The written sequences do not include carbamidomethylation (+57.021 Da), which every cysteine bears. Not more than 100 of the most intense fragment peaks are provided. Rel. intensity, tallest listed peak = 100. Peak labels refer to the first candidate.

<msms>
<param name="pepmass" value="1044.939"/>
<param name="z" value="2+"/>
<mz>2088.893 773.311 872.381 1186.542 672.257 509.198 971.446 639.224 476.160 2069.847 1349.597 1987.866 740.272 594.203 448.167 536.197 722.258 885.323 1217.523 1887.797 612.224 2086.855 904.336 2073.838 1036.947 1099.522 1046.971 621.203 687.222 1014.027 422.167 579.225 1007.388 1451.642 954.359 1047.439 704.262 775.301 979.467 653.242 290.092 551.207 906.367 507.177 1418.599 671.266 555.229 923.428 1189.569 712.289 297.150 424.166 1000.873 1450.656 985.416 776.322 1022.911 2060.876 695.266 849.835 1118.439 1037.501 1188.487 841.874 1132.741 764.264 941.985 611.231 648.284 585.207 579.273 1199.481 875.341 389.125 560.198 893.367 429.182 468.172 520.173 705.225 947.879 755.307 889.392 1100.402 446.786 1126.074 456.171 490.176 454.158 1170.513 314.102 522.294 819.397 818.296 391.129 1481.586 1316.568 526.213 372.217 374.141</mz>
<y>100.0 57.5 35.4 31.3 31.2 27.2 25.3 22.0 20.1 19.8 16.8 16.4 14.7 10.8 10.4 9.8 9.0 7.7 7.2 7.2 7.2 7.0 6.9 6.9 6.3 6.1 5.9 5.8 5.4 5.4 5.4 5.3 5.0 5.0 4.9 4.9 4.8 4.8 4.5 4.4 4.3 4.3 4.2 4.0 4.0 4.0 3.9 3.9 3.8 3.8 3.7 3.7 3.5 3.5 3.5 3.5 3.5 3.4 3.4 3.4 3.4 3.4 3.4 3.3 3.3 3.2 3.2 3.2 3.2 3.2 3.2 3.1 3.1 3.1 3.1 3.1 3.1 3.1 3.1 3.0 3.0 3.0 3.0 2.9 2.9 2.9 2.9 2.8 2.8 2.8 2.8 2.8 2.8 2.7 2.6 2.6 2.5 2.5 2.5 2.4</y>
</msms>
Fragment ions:
y3 +CDK: 422.167
y4 +S: 509.198
y5 +Y: 672.257
y6 +T: 773.311
y7 +V: 872.381
y8 +V: 971.446
y9 +Q: 1099.522
y10 +S: 1186.542
y11 +Y: 1349.597
y12 +T: 1450.656
b4: 389.125
b5 +S: 476.160
b6 +Y: 639.224
b7 +T: 740.272
b10 +YSQ: 1118.439
b12 +VV: 1316.568
y6-H2O: 755.307
y14-H2O 2+: 841.874
b7-H2O: 722.258
b8-H2O: 885.323
b10-H2O: 1100.402
b11-H2O: 1199.481
a5: 448.167
a6: 611.231
Putative IDs:
#1 GESDSYTYSQVVTYSCDK [confident]
Modifications: only the fixed ones | Explained intensity: 44% | Organism: Mus musculus | Precursor neutral mass: 2087.863 Da | Residues whose order the peaks leave open: G1-D4, C16-K18

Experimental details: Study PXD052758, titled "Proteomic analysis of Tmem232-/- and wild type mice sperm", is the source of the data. Organism: Mus musculus. Sample details: material: sperm from caudal epididymis; time: 8 weeks old; multiplexed genotypes: Tmem232 knockout and wild type. Enzyme used for proteolysis: trypsin. Recorded on timsTOF Pro. Charge deconvolution was applied to those fragments whose charge was readable.